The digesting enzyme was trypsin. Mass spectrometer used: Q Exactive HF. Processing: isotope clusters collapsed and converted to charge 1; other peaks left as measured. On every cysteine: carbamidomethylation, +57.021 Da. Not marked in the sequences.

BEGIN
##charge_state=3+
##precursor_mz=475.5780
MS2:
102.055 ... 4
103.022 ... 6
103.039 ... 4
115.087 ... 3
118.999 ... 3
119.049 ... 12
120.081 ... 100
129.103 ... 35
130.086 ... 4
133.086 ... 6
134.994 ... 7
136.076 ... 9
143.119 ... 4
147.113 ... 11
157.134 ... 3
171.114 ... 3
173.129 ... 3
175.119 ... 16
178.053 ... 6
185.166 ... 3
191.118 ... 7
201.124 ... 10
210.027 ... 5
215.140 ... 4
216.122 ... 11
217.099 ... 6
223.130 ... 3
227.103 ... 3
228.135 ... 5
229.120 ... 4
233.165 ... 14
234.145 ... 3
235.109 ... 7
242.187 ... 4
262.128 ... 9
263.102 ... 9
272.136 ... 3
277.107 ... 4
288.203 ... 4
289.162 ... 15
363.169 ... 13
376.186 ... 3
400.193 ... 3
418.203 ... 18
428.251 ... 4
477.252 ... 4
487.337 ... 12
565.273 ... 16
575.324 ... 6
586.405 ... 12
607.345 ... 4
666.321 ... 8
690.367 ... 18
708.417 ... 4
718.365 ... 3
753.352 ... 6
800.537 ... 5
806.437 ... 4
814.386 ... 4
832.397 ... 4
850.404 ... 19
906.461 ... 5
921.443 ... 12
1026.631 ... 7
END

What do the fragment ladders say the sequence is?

A neutral mass of 1423.712 Da follows from the precursor at m/z 475.5780 with charge 3+.

For the y series, read from the C-terminus and start from water plus a proton (19.018):
y1 175.119: +156.101 = R
y2 289.162: +114.043 = N
y3 418.203: +129.041 = E
y4 565.273: +147.070 = F
y5 666.321: +101.048 = T
y6 753.352: +87.031 = S
y7 850.404: +97.052 = P
y8 921.443: +71.039 = A
Final y -> MH+: 503.28 = residues not identified by this step

b series, N-terminal end first, starting from the mass of a proton (1.007):
b2 263.102: +262.095 = a mass that would fit D + F, or M + M
b3 376.186: +113.084 = L/I
b5 575.324: +199.138 = a mass that would fit A + K

From b 376.186, y 921.443 and the neutral mass: 128.10 = K

Putting the steps together: (262.095 Da)LKAPSTFENR. This is not a full sequence. Leu and Ile weigh the same, so both are written L.

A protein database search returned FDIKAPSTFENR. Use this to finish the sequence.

FD weighs 262.095, for the gap of 262.095.
The peptide's calculated mass is 1423.710 Da.

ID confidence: almost certain, 99%
Annotated peaks:
102.055,E immonium
120.081,F immonium
175.119,y1
201.124,int DI-CO
229.120,int DI
235.109,a2
242.187,int IK
263.102,b2
272.136,y2-NH3
289.162,y2
376.186,b3
400.193,y3-H2O
418.203,y3
428.251,int DIKA
565.273,y4
575.324,b5
666.321,y5
753.352,y6
832.397,y7-H2O
850.404,y7
921.443,y8